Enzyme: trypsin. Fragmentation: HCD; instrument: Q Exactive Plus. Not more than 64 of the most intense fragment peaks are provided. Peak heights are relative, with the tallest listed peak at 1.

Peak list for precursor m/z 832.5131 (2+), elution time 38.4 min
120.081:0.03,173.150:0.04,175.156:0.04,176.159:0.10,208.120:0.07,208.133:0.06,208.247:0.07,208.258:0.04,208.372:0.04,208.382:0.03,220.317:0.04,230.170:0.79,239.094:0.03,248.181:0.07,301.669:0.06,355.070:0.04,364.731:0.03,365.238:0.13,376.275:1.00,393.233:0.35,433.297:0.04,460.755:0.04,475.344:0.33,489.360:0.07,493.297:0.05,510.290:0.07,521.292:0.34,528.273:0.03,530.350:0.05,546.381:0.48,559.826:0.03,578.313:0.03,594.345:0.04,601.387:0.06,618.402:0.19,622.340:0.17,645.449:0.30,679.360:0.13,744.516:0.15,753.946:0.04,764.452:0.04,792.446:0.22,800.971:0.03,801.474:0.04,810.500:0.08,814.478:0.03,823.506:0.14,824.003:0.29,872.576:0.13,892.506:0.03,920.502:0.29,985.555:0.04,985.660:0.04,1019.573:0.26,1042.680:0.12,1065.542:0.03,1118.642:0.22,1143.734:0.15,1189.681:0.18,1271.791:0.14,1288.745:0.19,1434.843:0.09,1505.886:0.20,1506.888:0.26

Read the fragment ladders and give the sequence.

Neutral precursor mass: 1663.012 Da, from m/z 832.5131 at charge 2+.

y ladder as read from the C-terminus, with water plus a proton (19.018) as the base:
y1 376.275: +357.257 = K(+229.16)
y2 475.344: +99.069 = V
y3 546.381: +71.037 = A
y4 645.449: +99.068 = V
y5 744.516: +99.067 = V
y6 872.576: +128.060 = Q
y7 985.660: +113.084 = L/I
y8 1042.680: +57.020 = G
y9 1143.734: +101.054 = T
y10 1271.791: +128.057 = Q
From the end of the y ladder to the whole peptide (MH+): 392.23 = Y with the terminal +229.16

The b series goes from the N-terminus, and its starting value is a proton (1.007):
b1 393.233: +392.226 = Y with the terminal +229.16
b2 521.292: +128.059 = Q
b3 622.340: +101.048 = T
b4 679.360: +57.020 = G
b5 792.446: +113.086 = L/I
b6 920.502: +128.056 = Q
b7 1019.573: +99.071 = V
b8 1118.642: +99.069 = V
b9 1189.681: +71.039 = A
b10 1288.745: +99.064 = V
Subtract the last b ion from the whole peptide (MH+, less water): 357.26 = K(+229.16)

matched_peptide = (+229.16)-YQTGLQVVAVK(+229.16); calculated_mass = 1663.007 Da. Caveat: nothing in these steps tells L from I.

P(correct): 0.99
Peak assignments: 376.275: y1, 230.170: intact tag, 546.381: y3, 393.233: b1, 521.292: b2, 475.344: y2, 645.449: y4, 824.003: precursor-NH3 2+, 920.502: b6, 1019.573: b7, 1118.642: b8, 792.446: b5, 1288.745: b10, 1189.681: b9, 622.340: b3, 744.516: y5, 1143.734: y9, 1271.791: y10, 823.506: precursor-H2O 2+, 872.576: y6, 679.360: b4, 365.238: a1, 1042.680: y8, 493.297: a2, 985.660: y7, 764.452: a5, 594.345: a3, 892.506: a6